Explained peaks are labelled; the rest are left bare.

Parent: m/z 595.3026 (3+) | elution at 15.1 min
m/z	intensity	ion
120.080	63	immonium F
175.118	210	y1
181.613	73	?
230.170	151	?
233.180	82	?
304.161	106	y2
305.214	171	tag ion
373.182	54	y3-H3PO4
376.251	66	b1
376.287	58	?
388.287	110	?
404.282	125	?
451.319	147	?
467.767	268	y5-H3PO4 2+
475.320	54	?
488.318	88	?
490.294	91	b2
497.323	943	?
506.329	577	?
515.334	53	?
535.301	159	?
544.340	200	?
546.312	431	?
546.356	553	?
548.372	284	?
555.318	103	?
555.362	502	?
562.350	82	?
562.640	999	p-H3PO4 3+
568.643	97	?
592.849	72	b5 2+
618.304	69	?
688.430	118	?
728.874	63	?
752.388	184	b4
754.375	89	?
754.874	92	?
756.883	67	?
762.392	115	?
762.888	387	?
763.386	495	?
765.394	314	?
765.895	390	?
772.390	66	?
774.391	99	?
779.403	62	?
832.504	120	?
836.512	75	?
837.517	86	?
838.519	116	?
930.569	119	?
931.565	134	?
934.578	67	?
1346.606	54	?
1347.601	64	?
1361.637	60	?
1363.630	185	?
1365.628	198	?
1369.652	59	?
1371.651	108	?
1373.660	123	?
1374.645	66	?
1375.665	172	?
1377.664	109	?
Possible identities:
1. [+304.2071]-ANFDK[+304.2071]ES[+79.9663]ER: almost certain
Molecular formula: C61[13C]14H121N16[15N]4O27P
Monoisotopic mass: 1782.8799 Da
Error: +3.4 ppm
Explained intensity: 20%
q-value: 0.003
Protein match: Importin subunit beta-1 (KPNB1, Q14974)
Residues: 207-215
Organism: Homo sapiens
Neutral mass: 1782.886 Da
Order not fixed by the main ion series: F3-D4, E6-S7

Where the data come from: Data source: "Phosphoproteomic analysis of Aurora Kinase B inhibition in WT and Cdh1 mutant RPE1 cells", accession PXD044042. Source organism: Homo sapiens. Sample details: strain: RPE1; material: cells; tmt mix: wild type and Cdh1 mutant, barasertib and untreated. The digesting enzyme was trypsin. Mass spectrometer Orbitrap Eclipse, fragmentation HCD.